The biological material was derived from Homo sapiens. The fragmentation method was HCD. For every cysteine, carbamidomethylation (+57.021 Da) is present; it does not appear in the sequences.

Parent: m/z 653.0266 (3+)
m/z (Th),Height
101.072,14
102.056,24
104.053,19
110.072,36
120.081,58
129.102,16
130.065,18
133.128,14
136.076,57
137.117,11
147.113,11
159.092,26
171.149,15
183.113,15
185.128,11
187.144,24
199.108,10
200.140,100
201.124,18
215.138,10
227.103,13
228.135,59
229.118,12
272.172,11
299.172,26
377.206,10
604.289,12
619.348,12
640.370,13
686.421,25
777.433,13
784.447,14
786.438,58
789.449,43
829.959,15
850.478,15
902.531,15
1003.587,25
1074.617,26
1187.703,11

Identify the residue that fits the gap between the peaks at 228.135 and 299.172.
The residue mass of alanine (A) is 71.037, which matches the gap of 71.037.

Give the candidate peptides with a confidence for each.
NLASPEGTLATLGLKTEKN (high, 99%)

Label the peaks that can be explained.
Imm-E (102.056) | int. LA (185.128) | int. TL-28 (187.144) | int. PE-28 (199.108) | a2 (200.140) | int. TL (215.138) | int. PE (227.103) | b2 (228.135) | b3 (299.172) | y5 (619.348) | y15-18^2+ (777.433) | b16^2+ (784.447) | y15^2+ (786.438) | y7 (789.449) | y16^2+ (829.959) | y8 (902.531) | y9 (1003.587) | y10 (1074.617) | y11 (1187.703)